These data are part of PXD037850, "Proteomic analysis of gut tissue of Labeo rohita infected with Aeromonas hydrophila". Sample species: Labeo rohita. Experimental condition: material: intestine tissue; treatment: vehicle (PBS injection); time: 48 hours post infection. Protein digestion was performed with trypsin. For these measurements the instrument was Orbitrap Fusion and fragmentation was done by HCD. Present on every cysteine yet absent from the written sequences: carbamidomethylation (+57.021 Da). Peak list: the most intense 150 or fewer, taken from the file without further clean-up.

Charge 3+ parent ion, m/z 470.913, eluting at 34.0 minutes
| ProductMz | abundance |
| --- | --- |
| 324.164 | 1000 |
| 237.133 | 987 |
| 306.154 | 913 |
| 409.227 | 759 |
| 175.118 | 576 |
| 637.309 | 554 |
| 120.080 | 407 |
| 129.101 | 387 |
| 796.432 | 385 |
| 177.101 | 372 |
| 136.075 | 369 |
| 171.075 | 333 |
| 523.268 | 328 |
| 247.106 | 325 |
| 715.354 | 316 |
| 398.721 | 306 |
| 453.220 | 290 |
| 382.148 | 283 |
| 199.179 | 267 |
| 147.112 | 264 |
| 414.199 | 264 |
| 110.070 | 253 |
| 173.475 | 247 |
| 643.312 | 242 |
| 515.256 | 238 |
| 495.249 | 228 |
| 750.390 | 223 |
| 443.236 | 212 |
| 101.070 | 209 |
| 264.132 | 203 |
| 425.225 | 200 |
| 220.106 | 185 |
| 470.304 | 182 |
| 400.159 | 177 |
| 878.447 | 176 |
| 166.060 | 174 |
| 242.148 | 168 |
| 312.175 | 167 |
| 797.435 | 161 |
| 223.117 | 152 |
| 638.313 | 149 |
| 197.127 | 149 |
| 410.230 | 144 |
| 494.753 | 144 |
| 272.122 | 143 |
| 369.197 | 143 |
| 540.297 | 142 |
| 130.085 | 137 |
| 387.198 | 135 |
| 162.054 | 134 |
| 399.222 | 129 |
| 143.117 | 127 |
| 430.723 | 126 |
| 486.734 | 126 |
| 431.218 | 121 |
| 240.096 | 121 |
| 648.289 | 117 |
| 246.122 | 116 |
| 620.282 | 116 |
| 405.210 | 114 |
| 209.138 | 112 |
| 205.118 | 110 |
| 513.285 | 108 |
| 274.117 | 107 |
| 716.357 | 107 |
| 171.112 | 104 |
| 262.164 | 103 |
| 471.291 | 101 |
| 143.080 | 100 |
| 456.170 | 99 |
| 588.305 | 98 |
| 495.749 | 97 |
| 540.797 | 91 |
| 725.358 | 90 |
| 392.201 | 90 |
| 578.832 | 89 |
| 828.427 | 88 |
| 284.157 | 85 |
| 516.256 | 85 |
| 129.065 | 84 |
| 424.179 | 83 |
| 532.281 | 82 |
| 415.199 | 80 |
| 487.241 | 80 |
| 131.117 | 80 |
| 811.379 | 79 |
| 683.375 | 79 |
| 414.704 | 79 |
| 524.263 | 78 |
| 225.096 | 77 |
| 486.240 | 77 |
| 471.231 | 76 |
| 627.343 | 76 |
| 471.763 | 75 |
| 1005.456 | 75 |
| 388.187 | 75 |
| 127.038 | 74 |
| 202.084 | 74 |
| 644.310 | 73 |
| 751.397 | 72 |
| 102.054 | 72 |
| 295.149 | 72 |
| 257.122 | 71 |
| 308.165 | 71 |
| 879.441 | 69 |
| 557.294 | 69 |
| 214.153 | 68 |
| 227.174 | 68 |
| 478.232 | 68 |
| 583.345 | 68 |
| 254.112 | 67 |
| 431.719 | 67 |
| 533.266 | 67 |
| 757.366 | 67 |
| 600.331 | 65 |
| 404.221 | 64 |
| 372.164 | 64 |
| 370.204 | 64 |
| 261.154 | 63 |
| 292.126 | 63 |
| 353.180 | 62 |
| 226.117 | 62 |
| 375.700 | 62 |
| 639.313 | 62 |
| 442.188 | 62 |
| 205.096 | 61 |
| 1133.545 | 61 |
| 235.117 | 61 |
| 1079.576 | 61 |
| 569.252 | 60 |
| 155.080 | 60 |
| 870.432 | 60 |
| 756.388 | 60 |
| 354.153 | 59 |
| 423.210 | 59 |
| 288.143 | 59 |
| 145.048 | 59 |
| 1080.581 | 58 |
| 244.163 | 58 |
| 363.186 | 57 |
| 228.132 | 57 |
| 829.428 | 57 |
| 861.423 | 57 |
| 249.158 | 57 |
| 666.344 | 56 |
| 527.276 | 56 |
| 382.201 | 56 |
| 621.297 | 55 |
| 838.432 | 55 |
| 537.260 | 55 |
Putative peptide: QYLQQLNNPHR
ID confidence: 99%
Elemental formula: C61H95N21O18 | Theoretical neutral mass: 1409.7164 Da | Residues whose order the peaks leave open: Q1-Y2
Peaks accounted for: 101.070 -> a1, 110.070 -> immonium H, 136.075 -> immonium Y, 175.118 -> y1, 205.118 -> y3++, 264.132 -> a2, 274.117 -> b2-H2O, 292.126 -> b2, 295.149 -> y2-NH3, 312.175 -> y2, 370.204 -> internal LQQ, 375.700 -> y6++, 387.198 -> b3-H2O, 388.187 -> b3-NH3, 392.201 -> y3-NH3, 405.210 -> b3, 409.227 -> y3, 410.230 -> y3 M+1, 431.218 -> y7-NH3++, 431.719 -> y7-NH3++ M+1, 495.249 -> y8-NH3++, 495.749 -> y8-NH3++ M+1, 515.256 -> b4-H2O, 516.256 -> b4-H2O M+1, 523.268 -> y4, 533.266 -> b4, 620.282 -> y5-NH3, 637.309 -> y5, 638.313 -> y5 M+1, 639.313 -> y5 M+2, 643.312 -> b5-H2O, 644.310 -> b5-H2O M+1, 750.390 -> y6, 751.397 -> y6 M+1, 756.388 -> b6-H2O, 861.423 -> y7-NH3, 870.432 -> b7-H2O, 878.447 -> y7